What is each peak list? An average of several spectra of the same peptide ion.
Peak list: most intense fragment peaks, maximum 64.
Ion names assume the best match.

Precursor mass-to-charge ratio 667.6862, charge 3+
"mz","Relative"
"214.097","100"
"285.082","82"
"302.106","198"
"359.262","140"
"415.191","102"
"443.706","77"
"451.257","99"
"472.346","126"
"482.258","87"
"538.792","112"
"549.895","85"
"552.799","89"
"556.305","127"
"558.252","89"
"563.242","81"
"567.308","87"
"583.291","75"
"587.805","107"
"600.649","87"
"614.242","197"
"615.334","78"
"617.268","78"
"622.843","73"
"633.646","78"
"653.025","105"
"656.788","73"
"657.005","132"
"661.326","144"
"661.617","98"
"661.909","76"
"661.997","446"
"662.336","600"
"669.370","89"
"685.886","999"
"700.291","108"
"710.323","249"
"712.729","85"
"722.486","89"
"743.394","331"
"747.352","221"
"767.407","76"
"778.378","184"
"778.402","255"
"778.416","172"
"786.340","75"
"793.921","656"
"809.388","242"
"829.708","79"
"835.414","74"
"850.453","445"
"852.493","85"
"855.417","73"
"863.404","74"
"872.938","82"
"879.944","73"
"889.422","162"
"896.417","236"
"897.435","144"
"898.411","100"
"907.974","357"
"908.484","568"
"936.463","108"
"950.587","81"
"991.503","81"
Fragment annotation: y3 +VLK at 359.26, y4 +I at 472.35, y6 +HI at 722.49, y8 +LD at 950.59, y12 2+ at 685.89, y13 2+ +D at 743.39, y14 2+ +T at 793.92, y15 2+ +I at 850.45, y15 3+ at 567.31, y16 2+ +D at 907.97, b2 +WD at 302.11, b3 +I at 415.19, prec-NH3 3+ at 662.00, prec-NH3 3+ isotope at 662.34, y16 2+ isotope at 908.48
Best hit: WDITDPDAHLDHIIVLK
Confidence in the match: firm
Modified residues: none
Molecular formula: C92H141N23O27
Intensity explained: 48%
Backbone bonds with an ion: 9 of 16

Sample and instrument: Source species: Zea mays. The spectra were recorded with CID fragmentation.